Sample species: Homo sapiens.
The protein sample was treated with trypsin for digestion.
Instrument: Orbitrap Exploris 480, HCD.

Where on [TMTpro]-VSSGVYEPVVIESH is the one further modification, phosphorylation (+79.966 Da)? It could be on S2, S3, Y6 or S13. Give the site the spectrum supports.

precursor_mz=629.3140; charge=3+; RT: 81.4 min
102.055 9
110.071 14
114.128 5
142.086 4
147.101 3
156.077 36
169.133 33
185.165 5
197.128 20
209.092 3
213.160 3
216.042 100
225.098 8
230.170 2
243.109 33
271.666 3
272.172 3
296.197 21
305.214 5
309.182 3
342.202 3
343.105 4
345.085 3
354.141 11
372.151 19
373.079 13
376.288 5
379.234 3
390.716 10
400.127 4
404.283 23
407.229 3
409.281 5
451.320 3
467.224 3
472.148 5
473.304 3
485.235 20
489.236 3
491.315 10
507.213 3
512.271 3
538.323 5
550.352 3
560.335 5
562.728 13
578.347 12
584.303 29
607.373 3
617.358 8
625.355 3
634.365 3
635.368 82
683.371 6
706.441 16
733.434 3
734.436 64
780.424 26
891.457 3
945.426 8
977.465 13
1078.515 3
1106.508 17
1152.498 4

Agreement with b3+ at 578.347, b4+ at 635.368 and b5+ at 734.436 is found for Y6 but not for S3. When tested against b3+ at 578.347, b4+ at 635.368 and b5+ at 734.436, the placement at Y6 holds and the placement at S2 does not. The site that agrees with y2+ at 243.109, y5+ at 584.303 and y7+ at 780.424 is Y6 and not S13. Answer: Y6 ([TMTpro]-VSSGVY[Phospho]EPVVIESH).

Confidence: 0.99
Labelled peaks:
y1+	156.077
y2+	243.109
y3+	372.151
y4+	485.235
y5+	584.303
y6+	683.371
y7+	780.424
y7++	390.716
y9+	1152.498
b1+	404.283
b2+	491.315
b3+	578.347
b4+	635.368
b5+	734.436
b6+	977.465
b7+	1106.508
y2-H2O+	225.098
y3-H2O+	354.141
y4-H2O+	467.224
y8-H2O+	891.457
b2-H2O+	473.304
b3-H2O+	560.335
b4-H2O+	617.358
a1+	376.288
a3+	550.352
a4+	607.373
a5+	706.441
a7+	1078.515
internal PV-CO	169.133
internal VI-CO	185.165
internal PV	197.128
internal VI	213.160
internal PVV	296.197
internal VIE	342.202
internal VY[Phospho]	343.105
internal Y[Phospho]E-CO	345.085
internal Y[Phospho]E	373.079
internal GVY[Phospho]	400.127
internal PVVI	409.281
internal VY[Phospho]E	472.148
internal PVVIE	538.323
internal PVVIES	625.355
imm(E)	102.055
imm(H)	110.071
imm(Y(ph))	216.042
whole tag	305.214